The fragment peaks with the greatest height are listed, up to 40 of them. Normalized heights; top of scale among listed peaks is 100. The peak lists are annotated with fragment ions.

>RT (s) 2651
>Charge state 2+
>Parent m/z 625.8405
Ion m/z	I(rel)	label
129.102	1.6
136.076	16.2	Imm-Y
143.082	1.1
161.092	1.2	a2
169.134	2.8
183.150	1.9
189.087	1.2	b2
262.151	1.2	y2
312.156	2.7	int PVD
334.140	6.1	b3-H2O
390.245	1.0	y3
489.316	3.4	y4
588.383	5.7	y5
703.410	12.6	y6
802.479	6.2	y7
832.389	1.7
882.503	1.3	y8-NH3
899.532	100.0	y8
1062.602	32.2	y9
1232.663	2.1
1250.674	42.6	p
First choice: STYPVDVVKSR
Confidence: high
PTMs: none; Calculated mass: 1249.6667 Da; Mass error: -0.2 ppm; Matched intensity: 95%; Backbone bonds with an ion: 8 of 10; Protein match: Mitochondrial basic amino acids transporter (SLC25A29, Q8N8R3); Position in protein: 206-216; Protein's organism: Homo sapiens; Residues the ladder does not order: S1-T2, S10-R11

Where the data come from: Taxonomy: Homo sapiens. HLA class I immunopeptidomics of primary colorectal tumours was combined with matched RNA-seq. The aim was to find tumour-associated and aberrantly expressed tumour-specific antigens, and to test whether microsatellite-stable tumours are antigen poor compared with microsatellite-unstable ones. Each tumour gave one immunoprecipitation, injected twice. Recorded for this sample: material: primary tumor tissue (colon); clinical group: colorectal adenocarcinoma; extract: HLA class I peptides (W6/32 immunoprecipitation). The peptides were measured without protease digestion. Instrument of acquisition: Orbitrap Ascend.